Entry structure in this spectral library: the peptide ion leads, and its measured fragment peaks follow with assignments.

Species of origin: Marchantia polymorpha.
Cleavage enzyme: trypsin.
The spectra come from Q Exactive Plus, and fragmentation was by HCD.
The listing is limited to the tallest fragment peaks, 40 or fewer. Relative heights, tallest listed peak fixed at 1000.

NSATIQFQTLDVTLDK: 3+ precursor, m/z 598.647
101.07:260 <Imm-Q>
120.08:1000 <Imm-F>
129.07:122
129.10:66 <y1-H2O>
136.08:291
147.11:117 <y1>
157.06:85
165.10:102
174.09:192 <a2>
187.14:221 <internal TI-CO>
202.08:310 <b2>
215.14:143 <internal TI>
242.15:128 <internal IQ>
262.14:201
273.12:110 <b3>
276.13:148 <internal QF>
308.16:83
330.17:76
356.16:272 <b4-H2O>
374.17:169 <b4>
375.22:121 <y3>
377.18:91
469.24:225 <b5-H2O>
476.27:268 <y4>
487.24:69 <b5>
507.77:66 <y9-H2O^2+>
563.24:134
575.34:169 <y5>
615.31:74 <b6>
636.33:80
636.83:73
690.36:386 <y6>
726.30:91
803.45:262 <y7>
904.50:471 <y8>
997.51:65
1015.53:124 <y9-NH3>
1032.56:94 <y9>
1161.61:78 <y10-H2O>
1179.62:104 <y10>
Chance of being right: 0.99